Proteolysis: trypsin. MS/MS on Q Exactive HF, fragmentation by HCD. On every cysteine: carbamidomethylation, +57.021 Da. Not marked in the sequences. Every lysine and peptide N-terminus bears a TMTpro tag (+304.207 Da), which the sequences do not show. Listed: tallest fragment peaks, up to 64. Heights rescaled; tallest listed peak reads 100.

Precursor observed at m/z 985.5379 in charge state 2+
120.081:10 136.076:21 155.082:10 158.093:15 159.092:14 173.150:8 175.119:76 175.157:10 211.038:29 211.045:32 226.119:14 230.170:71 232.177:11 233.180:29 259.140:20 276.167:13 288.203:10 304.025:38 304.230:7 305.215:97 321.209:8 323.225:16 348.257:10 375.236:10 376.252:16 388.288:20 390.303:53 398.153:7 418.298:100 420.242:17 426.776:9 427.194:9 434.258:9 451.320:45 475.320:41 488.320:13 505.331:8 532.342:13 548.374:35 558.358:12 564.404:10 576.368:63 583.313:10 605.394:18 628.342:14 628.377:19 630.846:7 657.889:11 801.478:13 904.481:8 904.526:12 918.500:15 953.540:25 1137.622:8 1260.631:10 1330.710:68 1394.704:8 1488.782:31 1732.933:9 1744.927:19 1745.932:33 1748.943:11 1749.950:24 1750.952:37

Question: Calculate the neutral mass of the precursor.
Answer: The value is 1969.061 Da, the product of (m/z − 1.00728) and 2.

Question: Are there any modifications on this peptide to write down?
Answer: Yes, specifically oxidation on M11.

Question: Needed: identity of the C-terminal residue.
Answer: That is arginine (R).

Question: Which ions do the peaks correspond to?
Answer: y1+ at 175.119; y2+ at 276.167; y3+ at 375.236; y4+ at 488.320; y12+ at 1394.704; b1+ at 418.298; b2+ at 475.320; b3+ at 576.368; b5+ at 801.478; y1-NH3+ at 158.093; y2-NH3+ at 259.140; y6-CH4SO+ at 628.377; y8-CH4SO+ at 904.526; y12-CH4SO+ at 1330.710; y14-CH4SO+ at 1488.782; b3-H2O+ at 558.358; a1+ at 390.303; a3+ at 548.374; prec-CH4SO++ at 953.540; PQSN internal at 427.194; imm Y at 136.076; whole tag at 305.215

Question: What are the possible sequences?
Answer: LGTPQSNYLGM[Oxidation]LVTR, 0.99

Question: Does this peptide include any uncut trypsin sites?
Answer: None.

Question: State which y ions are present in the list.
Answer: y1, y2, y3, y4 and y12.

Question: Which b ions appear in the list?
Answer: b1, b2, b3 and b5.

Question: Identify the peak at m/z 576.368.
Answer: The peak at m/z 576.368 is b3+: the first 3 residues (LGT), charge 1+.